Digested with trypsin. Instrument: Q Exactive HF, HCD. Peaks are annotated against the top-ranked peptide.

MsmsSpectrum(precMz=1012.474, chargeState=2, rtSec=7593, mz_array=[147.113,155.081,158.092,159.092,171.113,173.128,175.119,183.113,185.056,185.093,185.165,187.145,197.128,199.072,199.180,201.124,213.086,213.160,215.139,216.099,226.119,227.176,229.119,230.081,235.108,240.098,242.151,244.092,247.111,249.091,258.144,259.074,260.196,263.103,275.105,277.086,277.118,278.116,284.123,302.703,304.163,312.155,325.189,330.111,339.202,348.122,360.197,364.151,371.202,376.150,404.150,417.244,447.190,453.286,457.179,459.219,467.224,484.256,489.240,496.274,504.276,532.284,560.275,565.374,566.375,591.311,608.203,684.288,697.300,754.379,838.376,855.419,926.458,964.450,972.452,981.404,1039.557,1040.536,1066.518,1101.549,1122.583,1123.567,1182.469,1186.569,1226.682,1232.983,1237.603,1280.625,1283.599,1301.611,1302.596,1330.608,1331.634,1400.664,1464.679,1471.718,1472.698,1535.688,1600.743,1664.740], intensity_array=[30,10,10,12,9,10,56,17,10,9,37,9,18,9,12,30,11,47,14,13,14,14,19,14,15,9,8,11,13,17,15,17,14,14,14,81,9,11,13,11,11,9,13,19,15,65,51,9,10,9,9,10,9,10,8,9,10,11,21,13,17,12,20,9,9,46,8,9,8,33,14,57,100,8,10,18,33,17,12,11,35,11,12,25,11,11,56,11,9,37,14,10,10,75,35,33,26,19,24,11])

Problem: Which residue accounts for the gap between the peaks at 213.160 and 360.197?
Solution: They sit 147.037 apart, and that matches methionine (M) with oxidation (residue mass 147.035).

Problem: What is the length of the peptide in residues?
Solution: Number of residues: 17.

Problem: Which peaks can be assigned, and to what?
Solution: 175.119 -> y1; 304.163 -> y2; 417.244 -> y3; 504.276 -> y4; 591.311 -> y5; 754.379 -> y6; 855.419 -> y7; 926.458 -> y8; 1039.557 -> y9; 1186.569 -> y10; 1301.611 -> y11; 1464.679 -> y12; 1535.688 -> y13; 1664.740 -> y14; 213.160 -> b2; 360.197 -> b3; 489.240 -> b4; 560.275 -> b5; 838.376 -> b7; 158.092 -> y1-17; 1122.583 -> y10-64; 1237.603 -> y11-64; 1283.599 -> y11-18; 1400.664 -> y12-64; 1471.718 -> y13-64; 1600.743 -> y14-64; 496.274 -> b5-64; 185.165 -> a2; 532.284 -> a5; 330.111 -> M[+15.9949]EA-18 internal; 348.122 -> M[+15.9949]EA internal; 364.151 -> EAY internal; 447.190 -> VM[+15.9949]EA internal

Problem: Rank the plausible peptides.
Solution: LVM[+15.9949]EAYDM[+15.9949]IATYSSLER - 0.99

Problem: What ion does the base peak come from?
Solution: You are looking at y8 at m/z 926.458, which corresponds to the last 8 residues (ATYSSLER), charge 1+.

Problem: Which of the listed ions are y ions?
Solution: y1, y2, y3, y4, y5, y6, y7, y8, y9, y10, y11, y12, y13 and y14.

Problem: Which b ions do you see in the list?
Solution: b2, b3, b4, b5 and b7.

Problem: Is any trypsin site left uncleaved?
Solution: None were missed.